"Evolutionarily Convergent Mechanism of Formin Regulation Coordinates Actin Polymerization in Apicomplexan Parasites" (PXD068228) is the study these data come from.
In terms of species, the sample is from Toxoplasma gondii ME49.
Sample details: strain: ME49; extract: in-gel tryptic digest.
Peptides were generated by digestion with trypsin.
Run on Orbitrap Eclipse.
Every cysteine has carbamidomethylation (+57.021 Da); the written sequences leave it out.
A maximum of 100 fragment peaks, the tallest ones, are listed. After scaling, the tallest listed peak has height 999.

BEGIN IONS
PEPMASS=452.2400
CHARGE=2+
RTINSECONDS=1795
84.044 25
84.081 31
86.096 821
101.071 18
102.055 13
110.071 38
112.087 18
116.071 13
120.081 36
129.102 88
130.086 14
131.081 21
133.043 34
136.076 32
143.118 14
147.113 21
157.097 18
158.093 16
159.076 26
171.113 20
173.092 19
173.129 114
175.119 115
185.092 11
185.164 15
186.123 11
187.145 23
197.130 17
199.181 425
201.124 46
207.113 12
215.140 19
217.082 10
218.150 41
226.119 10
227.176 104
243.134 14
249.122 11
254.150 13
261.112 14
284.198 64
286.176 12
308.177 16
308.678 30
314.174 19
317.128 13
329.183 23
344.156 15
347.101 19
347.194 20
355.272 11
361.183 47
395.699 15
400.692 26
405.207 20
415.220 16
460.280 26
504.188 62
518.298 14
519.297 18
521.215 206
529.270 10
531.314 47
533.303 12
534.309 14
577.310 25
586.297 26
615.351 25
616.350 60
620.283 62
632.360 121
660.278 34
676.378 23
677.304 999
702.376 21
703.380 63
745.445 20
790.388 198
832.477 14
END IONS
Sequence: LLGVCGER
Confidence: 0.99
Chemical formula: C37H66N12O12S | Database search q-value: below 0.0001 | Protein's organism: Toxoplasma gondii
Marked peaks: imm. E-H2O = 84.04, imm. L/I = 86.10, imm. E = 102.06, imm. R-NH3 = 112.09, int(GV-CO) = 129.10, imm. C(cam) = 133.04, int(LG-CO) = 143.12, int(GV) = 157.10, y(1)-NH3+ = 158.09, int(LG) = 171.11, y(1)+ = 175.12, a(2)+ = 199.18, b(2)+ = 227.18, y(4)++ = 261.11, b(3)+ = 284.20, int(GVC) = 317.13, y(3)-NH3+ = 344.16, int(CGE) = 347.10, y(3)+ = 361.18, y(7)++ = 395.70, y(4)-NH3+ = 504.19, y(4)+ = 521.22, y(5)+ = 620.28, y(6)-NH3+ = 660.28, y(6)+ = 677.30, y(7)+ = 790.39
Probable co-eluting peptide: SLSPLTER/2 at m/z 451.75, with b(2)+ = 201.12, y(3)+ = 405.21, y(4)+ = 518.30, y(5)+ = 615.35, y(6)+ = 702.38